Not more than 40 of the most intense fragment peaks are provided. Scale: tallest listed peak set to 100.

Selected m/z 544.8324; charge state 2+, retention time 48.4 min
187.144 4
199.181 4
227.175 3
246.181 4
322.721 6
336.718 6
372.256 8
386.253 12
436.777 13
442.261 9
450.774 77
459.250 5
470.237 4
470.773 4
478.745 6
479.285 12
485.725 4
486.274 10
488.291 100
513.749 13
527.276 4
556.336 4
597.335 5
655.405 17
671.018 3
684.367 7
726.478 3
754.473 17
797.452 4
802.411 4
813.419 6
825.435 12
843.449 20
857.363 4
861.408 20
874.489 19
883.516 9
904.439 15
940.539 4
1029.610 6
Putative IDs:
1. RRFIVVEGL	0.99
Modified residues: none | Calculated mass: 1087.6502 Da | Mass error: +0.0 ppm | Backbone bonds with an ion: 4 of 8 | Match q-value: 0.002 | From protein: Serine palmitoyltransferase 1 (SPTLC1, O15269)
Annotation:
b5++: 336.72
b6++: 386.25
b3-H2O: 442.26
b7++: 450.77
b8-NH3++: 470.77
b8++: 479.29
b4-NH3: 556.34
b5-NH3: 655.41
b6-NH3: 754.47
b7-NH3: 883.52
b8-NH3: 940.54

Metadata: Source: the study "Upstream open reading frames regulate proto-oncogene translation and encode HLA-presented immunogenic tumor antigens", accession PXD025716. Sample organism: Homo sapiens. Recorded for this sample: material: CD34-enriched hematopoietic progenitor cells from mobilized blood; clinical group: benign (no hematological malignancy); extract: HLA class I peptides (W6/32 immunoaffinity); method: nano-LC-MS/MS, Orbitrap Fusion Lumos, CID, positive. Protease: none. Tandem mass spectra were obtained by CID.